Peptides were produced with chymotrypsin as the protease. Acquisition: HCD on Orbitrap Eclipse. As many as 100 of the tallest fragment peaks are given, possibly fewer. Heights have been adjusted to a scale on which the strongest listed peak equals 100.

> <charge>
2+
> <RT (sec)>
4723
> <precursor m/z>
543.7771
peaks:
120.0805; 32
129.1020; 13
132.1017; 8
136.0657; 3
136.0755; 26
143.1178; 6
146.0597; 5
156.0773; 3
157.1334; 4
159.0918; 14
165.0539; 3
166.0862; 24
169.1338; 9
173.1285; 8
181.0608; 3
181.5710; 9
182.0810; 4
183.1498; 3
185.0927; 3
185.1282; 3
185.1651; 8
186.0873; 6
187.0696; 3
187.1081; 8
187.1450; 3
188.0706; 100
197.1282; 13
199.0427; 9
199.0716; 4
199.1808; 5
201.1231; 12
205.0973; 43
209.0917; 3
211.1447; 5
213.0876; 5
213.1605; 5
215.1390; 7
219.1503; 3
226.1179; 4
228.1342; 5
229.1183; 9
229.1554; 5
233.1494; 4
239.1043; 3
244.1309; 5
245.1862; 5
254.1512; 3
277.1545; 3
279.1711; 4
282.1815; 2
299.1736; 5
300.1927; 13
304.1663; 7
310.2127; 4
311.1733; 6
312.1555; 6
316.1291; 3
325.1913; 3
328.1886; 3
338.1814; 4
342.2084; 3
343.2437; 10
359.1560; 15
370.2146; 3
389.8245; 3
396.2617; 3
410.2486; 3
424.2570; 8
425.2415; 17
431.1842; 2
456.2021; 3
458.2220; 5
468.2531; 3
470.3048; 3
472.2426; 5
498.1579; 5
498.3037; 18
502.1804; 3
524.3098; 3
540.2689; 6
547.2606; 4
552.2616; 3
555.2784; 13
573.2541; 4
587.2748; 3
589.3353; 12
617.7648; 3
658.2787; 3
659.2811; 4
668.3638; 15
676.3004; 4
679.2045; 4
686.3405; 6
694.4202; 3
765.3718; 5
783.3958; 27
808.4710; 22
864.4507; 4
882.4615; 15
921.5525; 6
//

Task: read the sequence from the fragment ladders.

The 2+ precursor ion, m/z 543.7771, has neutral mass 1085.540 Da.

Reading from the N-terminal end, the b series starts at a proton (1.007):
b2 244.1309: +243.1236 = a gap consistent with D + K, or R + S
b3 359.1560: +115.0251 = D
b4 456.2021: +97.0461 = P
b5 555.2784: +99.0763 = V
b6 668.3638: +113.0854 = L/I
b7 783.3958: +115.0320 = D
b8 882.4615: +99.0657 = V
Between the last b ion and the whole peptide (MH+ - H2O): 186.07 = W

Sequence with mass gaps: (243.1236 Da)DPVLDVW. Read L as L or I.

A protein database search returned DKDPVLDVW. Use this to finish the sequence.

The gap of 243.1236 is DK, calculated 243.122.
The peptide's calculated mass is 1085.539 Da.

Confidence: firm, 99%
Peak annotations: immonium W at 159.0918 | y(1)+ at 205.0973 | b(2)-H2O+ at 226.1179 | b(2)+ at 244.1309 | y(2)+ at 304.1663 | PVL internal at 310.2127 | DPV internal at 312.1555 | VLD internal at 328.1886 | b(3)+ at 359.1560 | DPVL internal at 425.2415 | b(4)+ at 456.2021 | PVLDV internal at 524.3098 | b(5)+ at 555.2784 | b(6)+ at 668.3638 | b(7)-H2O+ at 765.3718 | b(7)+ at 783.3958 | b(8)-H2O+ at 864.4507 | b(8)+ at 882.4615